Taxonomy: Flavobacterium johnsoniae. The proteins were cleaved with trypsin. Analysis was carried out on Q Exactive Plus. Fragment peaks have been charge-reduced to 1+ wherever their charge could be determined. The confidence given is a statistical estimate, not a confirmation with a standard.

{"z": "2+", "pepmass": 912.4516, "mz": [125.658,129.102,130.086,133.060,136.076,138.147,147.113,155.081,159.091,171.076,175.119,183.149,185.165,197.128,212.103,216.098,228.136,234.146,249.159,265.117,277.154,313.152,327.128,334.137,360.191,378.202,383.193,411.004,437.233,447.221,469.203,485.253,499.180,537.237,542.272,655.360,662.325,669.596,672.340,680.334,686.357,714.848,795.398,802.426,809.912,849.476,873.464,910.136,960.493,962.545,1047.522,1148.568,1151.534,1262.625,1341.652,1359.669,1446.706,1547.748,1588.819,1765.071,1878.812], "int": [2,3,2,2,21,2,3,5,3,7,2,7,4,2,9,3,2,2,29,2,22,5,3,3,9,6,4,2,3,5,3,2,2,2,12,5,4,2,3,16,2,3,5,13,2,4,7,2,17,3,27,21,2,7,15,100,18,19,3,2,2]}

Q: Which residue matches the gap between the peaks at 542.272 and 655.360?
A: gap=113.088; residue=leucine or isoleucine (L/I); residue mass=113.084

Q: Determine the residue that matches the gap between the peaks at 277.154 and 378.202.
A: That is a gap of 101.048, so it matches threonine (T) (residue mass 101.048).

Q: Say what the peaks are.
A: 175.119 y1 | 485.253 y3 | 542.272 y4 | 655.360 y5 | 802.426 y6 | 873.464 y7 | 960.493 y8 | 1047.522 y9 | 1148.568 y10 | 1262.625 y11 | 1359.669 y12 | 680.334 y12++ | 1446.706 y13 | 1547.748 y14 | 277.154 b2 | 378.202 b3 | 1341.652 y12-H2O | 714.848 y13-H2O++ | 360.191 b3-H2O | 447.221 b4-H2O | 1151.534 b11-H2O | 249.159 a2 | 212.103 int(PN) | 216.098 int(NT) | 265.117 int(YT) | 313.152 int(PNT) | 136.076 imm. Y

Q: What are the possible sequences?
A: LYTSPNTSSAFLGYFR, 99%

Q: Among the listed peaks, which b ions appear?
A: b2 and b3.

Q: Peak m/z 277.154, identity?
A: The peak at m/z 277.154 belongs to b2, i.e. the first 2 residues (LY), charge 1+.